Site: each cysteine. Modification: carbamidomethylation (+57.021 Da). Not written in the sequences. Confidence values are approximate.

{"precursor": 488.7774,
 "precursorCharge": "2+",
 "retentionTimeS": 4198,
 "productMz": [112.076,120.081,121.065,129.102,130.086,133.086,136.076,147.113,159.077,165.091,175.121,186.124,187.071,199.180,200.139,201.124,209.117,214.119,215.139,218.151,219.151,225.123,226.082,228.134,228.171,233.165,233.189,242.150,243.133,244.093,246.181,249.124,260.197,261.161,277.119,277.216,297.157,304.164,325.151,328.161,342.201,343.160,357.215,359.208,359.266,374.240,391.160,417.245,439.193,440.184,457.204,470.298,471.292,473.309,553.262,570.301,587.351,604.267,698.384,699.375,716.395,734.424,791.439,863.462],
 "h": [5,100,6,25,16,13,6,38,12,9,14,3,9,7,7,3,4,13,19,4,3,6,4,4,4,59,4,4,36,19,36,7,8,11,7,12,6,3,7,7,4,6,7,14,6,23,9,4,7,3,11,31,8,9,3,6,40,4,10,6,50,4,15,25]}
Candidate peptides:
  LFENVNIK | secure
Molecular formula: C45H73N11O13
Theoretical neutral mass: 975.5389 Da
Mass error: +1.3 ppm
Explained intensity: 58%
Bonds covered: 7 of 7
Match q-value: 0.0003
Protein: Probable ATP-binding protein YbiT (HCBAA847_2073, A0AAI8MP28)
Observed mass: 975.540 Da
Order not fixed by the main ion series: none
Peak assignments: {"120.081": "F immonium", "129.102": "y1-H2O", "130.086": "y1-NH3", "147.113": "y1", "186.124": "NV-CO internal", "200.139": "NI-CO internal", "214.119": "NV internal", "228.134": "NI internal", "233.165": "a2", "249.124": "FE-CO internal", "260.197": "y2", "261.161": "b2", "277.119": "FE internal", "325.151": "ENV-H2O internal", "328.161": "NVN internal", "343.160": "ENV internal", "357.215": "y3-NH3", "374.240": "y3", "457.204": "ENVN internal", "473.309": "y4", "587.351": "y5", "698.384": "y6-H2O", "699.375": "y6-NH3", "716.395": "y6", "863.462": "y7"}
Probable co-eluting peptide: DAGFVAIER (2+, m/z 489.26): y1 175.121, b2 187.071, b3 244.093, y2 304.164, b4 391.160, y3 417.245, y6 734.424, y7 791.439

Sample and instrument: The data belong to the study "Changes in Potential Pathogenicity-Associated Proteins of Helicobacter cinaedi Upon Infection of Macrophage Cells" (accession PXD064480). The sample originates from Helicobacter cinaedi CCUG 18818 = ATCC BAA-847. The sample: strain: ATCC BAA-847. Proteins were cut into peptides with trypsin. The instrument was Q Exactive HF.